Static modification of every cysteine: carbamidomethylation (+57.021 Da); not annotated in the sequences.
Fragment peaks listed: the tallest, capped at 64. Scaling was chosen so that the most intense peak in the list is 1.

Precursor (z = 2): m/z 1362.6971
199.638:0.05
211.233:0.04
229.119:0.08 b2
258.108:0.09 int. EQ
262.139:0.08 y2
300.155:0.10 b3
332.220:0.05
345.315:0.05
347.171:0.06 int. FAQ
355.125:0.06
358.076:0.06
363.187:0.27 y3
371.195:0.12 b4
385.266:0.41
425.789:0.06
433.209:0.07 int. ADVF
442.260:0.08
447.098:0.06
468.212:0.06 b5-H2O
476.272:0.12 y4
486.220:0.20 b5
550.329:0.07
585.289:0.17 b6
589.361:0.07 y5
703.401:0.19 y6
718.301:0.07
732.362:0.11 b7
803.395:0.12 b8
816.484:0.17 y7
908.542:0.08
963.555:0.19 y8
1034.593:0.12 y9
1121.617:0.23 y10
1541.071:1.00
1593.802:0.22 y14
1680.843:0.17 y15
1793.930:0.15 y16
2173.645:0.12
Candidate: DLAADVFAQLSSEQQSAFLNLITDK (high)
PTMs: none | Elemental formula: C120H190N30O42 | Calculated mass: 2723.3654 Da | Precursor mass error: +5.2 ppm | Matched intensity: 58% | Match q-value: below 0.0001 | Protein: Magnesium transporter MgtE (mgtE, A0AAE6M6E6) | Observed mass: 2723.380 Da

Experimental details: Conditions of this sample: organism: Treponema phagedenis; material: cell pellet. Digestion of the proteins employed trypsin. For these measurements the instrument was Q Exactive.